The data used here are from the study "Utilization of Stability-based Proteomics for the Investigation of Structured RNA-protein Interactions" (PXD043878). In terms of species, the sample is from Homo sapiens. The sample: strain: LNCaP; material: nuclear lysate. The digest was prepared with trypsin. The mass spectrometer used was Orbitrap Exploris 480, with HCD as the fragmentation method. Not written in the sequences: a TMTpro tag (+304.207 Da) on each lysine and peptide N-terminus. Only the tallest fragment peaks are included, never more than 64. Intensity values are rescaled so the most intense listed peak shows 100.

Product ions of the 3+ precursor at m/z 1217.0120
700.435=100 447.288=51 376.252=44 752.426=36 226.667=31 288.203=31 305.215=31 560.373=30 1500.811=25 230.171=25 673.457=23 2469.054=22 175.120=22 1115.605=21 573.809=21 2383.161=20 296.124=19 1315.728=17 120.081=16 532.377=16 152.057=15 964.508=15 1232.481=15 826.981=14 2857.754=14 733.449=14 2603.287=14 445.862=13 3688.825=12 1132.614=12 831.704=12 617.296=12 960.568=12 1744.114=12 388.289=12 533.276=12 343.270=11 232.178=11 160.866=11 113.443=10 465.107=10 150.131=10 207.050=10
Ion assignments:
mz,ion
175.120,y1
288.203,y2
700.435,y6
1115.605,y11
1315.728,y13
1500.811,y15
376.252,b1
447.288,b2
560.373,b3
673.457,b4
960.568,b7
1132.614,b9
532.377,a3
305.215,whole tag
Top hit: AAIISAEGDSKAAELIANSLATAGDGLIELR
How sure: good
Mass error: -2.4 ppm | Matched intensity: 49% | From protein: Prohibitin 1 (PHB1, P35232) | Position in protein: 209-239 | Protein's organism: Homo sapiens | Precursor neutral mass: 3648.014 Da | Order taken from the database: S5-E7, G8-D9, S10-I16, A17-N18, S19-L20, A21-D25, G26-E29